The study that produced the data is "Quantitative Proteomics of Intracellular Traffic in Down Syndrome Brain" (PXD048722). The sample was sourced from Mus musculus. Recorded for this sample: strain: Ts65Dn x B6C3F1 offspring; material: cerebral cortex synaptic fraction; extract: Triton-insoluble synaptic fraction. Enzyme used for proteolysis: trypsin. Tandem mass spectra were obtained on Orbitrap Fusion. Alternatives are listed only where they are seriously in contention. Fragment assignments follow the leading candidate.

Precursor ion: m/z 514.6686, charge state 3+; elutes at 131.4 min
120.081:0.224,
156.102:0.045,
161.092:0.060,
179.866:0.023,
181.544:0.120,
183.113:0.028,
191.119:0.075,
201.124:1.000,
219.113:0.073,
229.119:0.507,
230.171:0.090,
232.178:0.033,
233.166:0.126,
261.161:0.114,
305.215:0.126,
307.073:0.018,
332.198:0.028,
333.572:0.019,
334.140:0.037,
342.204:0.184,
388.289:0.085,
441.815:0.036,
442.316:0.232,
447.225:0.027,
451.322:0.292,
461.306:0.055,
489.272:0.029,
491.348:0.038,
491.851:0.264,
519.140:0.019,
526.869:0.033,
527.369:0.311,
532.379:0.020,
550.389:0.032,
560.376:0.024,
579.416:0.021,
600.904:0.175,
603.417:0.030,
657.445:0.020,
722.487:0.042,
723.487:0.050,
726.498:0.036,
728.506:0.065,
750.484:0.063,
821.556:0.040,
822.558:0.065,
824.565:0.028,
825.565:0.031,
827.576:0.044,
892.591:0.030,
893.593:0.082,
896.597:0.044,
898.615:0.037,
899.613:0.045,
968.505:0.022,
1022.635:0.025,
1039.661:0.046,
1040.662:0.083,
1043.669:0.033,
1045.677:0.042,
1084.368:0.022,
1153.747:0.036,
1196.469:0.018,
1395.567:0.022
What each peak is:
451.322,y1 +K[+304.2071]
442.316,y2++ +K[+304.2071]
491.851,y3++ +V
527.369,y4++ +A
600.904,y5++ +F
657.445,y6++ +I
229.119,b2 +DI
342.204,b3 +I
489.272,b4 +F
201.124,a2
191.119,int FA-CO
219.113,int FA
233.166,int IF-CO
261.161,int IF
332.198,int IFA
532.379,int VK[+304.2071]
603.417,int AVK[+304.2071]
750.484,int FAVK[+304.2071]
120.081,F immonium
305.215,tag ion
Best match: DIIFAVK[+304.2071]K[+304.2071] (0.99)
Chemical formula: C61[13C]14H126N12[15N]4O17
Calculated monoisotopic mass: 1540.9838 Da
Precursor error: +0.1 ppm
Matched intensity: 68%
Backbone bonds with an ion: 6 of 7
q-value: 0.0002
From protein: Pyruvate dehydrogenase E1 component subunit beta, mitochondrial (Pdhb, Q9D051)
Protein positions: 348-355
Taxon: Mus musculus
Neutral mass: 1540.984 Da
Stretches of unproven order: D1-I2